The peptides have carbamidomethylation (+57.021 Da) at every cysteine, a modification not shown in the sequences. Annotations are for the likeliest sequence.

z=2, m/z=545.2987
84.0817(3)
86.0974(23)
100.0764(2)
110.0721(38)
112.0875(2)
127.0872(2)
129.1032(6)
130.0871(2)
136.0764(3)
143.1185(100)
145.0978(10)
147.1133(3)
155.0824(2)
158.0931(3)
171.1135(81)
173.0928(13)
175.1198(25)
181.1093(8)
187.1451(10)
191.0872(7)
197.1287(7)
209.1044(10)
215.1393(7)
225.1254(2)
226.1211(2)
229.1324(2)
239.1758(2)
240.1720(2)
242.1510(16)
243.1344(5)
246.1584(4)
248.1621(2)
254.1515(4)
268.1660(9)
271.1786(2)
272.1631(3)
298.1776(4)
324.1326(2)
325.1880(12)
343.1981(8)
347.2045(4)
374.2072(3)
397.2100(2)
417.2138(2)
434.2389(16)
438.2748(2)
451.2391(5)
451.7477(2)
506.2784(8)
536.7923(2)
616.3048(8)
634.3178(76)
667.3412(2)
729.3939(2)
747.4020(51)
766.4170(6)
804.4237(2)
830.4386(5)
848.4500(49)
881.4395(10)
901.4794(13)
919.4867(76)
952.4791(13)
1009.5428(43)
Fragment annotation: 175.12 y1 +R, 246.16 y2 +A, 347.20 y3 +T, 434.24 y4 +S, 634.32 y6 +EA, 747.40 y7 +L, 374.21 y7^2, 848.45 y8 +T, 919.49 y9 +A, 171.11 b2 +AV, 242.15 b3 +A, 343.20 b4 +T, 158.09 y1-17, 229.13 y2-17, 417.21 y4-17, 616.30 y6-18, 729.39 y7-18, 830.44 y8-18, 901.48 y9-18, 451.24 y9-18^2, 325.19 b4-18, 438.27 b5-18, 143.12 a2, 536.79 parent-17^2, 145.10 internal AT-28, 155.08 internal AT-18, 173.09 internal AT, 187.15 internal TL-28, 197.13 internal TL-18, 215.14 internal TL, 225.13 internal LE-18, 243.13 internal LE, 254.15 internal VAT-18, 272.16 internal VAT, 86.10 imm L/I, 112.09 imm R-17
Best candidate: AVATLEASTAR (99%)
Molecular formula: C45H80N14O17
Monoisotopic mass: 1088.5826 Da
Bond coverage: 8 of 10
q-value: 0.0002
From protein: 3-hydroxybutyryl-CoA dehydrogenase (mmgB1, A0ABY3YV66)
Residues: 71-81
Taxon: Streptomyces rimosus
Measured neutral mass: 1088.583 Da
Order not fixed by the main ion series: A1-V2, E6-A7

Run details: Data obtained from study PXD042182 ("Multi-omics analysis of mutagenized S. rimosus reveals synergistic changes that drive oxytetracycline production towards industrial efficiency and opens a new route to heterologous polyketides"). The sample comes from Streptomyces rimosus subsp. rimosus. Sample details: material: cells. Protease: trypsin. Tandem mass spectra were obtained on Q Exactive HF. Note that fragments of known charge are reported as if singly charged.